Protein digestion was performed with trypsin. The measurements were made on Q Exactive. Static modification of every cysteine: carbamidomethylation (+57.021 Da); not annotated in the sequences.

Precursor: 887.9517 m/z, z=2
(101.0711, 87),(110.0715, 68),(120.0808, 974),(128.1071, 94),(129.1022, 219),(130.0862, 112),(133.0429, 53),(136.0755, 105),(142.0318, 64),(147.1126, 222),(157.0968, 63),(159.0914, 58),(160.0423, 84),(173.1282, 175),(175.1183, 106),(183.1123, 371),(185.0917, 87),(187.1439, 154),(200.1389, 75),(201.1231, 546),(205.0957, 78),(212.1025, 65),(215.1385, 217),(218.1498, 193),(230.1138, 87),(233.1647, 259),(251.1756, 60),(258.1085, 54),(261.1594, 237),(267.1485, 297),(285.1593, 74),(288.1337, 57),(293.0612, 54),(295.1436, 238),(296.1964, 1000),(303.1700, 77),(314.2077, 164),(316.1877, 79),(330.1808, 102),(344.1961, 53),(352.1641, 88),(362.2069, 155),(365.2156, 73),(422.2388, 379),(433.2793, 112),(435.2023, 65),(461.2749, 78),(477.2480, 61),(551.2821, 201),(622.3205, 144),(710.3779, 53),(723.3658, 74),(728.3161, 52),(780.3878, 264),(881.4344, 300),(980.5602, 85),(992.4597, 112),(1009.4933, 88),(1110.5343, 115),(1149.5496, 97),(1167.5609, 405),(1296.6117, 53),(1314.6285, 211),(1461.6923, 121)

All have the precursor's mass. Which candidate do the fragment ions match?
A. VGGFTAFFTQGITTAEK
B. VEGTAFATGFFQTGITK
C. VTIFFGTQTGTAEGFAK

Option C, VTIFFGTQTGTAEGFAK. Totals of matched b and y ions: 2 for A, 1 for B and 17 for C.

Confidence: very high, 99%
Peak labels:
m/z 101.0711: Imm-Q
m/z 120.0808: Imm-F
m/z 129.1022: y1-18
m/z 130.0862: y1-17
m/z 147.1126: y1
m/z 173.1282: a2
m/z 183.1123: b2-18
m/z 187.1439: internal-TI-28
m/z 200.1389: y2-18
m/z 201.1231: b2
m/z 205.0957: internal-FG
m/z 212.1025: internal-TQ-18
m/z 215.1385: internal-TI
m/z 218.1498: y2
m/z 230.1138: internal-TQ
m/z 233.1647: internal-IF-28
m/z 258.1085: internal-AEG
m/z 261.1594: internal-IF
m/z 267.1485: internal-FF-28
m/z 295.1436: internal-FF
m/z 296.1964: b3-18
m/z 314.2077: b3
m/z 344.1961: internal-TIF-18
m/z 352.1641: internal-FFG
m/z 362.2069: internal-TIF
m/z 365.2156: y3
m/z 422.2388: y4
m/z 433.2793: a4
m/z 461.2749: b4
m/z 551.2821: y5
m/z 622.3205: y6
m/z 723.3658: y7
m/z 780.3878: y8
m/z 881.4344: y9
m/z 992.4597: y10-17
m/z 1009.4933: y10
m/z 1110.5343: y11
m/z 1149.5496: y12-18
m/z 1167.5609: y12
m/z 1296.6117: y13-18
m/z 1314.6285: y13
m/z 1461.6923: y14